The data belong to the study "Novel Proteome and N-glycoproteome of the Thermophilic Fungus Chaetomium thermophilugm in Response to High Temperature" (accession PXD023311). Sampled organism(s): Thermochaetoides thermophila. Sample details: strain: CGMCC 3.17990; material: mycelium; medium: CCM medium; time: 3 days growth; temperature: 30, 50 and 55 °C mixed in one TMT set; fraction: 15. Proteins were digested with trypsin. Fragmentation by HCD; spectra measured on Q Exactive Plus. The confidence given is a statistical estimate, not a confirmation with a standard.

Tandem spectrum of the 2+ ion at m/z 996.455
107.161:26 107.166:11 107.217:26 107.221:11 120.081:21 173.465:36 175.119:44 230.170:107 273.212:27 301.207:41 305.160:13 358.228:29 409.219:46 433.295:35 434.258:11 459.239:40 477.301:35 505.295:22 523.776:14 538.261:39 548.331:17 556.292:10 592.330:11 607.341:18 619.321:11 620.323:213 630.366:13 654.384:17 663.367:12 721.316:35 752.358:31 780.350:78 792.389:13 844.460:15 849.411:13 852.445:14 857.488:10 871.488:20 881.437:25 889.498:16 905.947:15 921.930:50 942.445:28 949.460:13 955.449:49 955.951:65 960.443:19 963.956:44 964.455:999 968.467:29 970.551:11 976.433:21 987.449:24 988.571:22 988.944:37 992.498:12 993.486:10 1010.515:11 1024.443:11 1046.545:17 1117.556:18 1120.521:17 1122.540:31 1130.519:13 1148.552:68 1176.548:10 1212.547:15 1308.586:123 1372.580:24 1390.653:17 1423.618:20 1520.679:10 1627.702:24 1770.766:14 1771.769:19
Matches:
#1 [TMT6plex]-AGFDC[Carbamidomethyl]PM[Oxidation]STLEESFR (very high, 99%)
Calculated monoisotopic mass: 1990.8968 Da; Explained intensity: 68%; Bond coverage: 10 of 14; Protein match: NmrA-like domain-containing protein (CTHT_0072310, G0SFV9)
Identified fragments: imm(F) at 120.081 | y1 at 175.119 | tag ion at 230.170 | a1 at 273.212 | b1 at 301.207 | y2-NH3 at 305.160 | b2 at 358.228 | y3 at 409.219 | a3 at 477.301 | b3 at 505.295 | y4 at 538.261 | a4 at 592.330 | b4 at 620.323 | a5 at 752.358 | b5 at 780.350 | y7 at 881.437 | b7-CH4SO at 960.443 | precursor-CH4SO++ at 964.455 | y8 at 968.467 | precursor-H2O++ at 987.449 | b7 at 1024.443 | y10-CH4SO at 1148.552 | y11-CH4SO at 1308.586 | y11 at 1372.580 | b11-CH4SO at 1390.653 | y12-CH4SO at 1423.618 | y14-CH4SO at 1627.702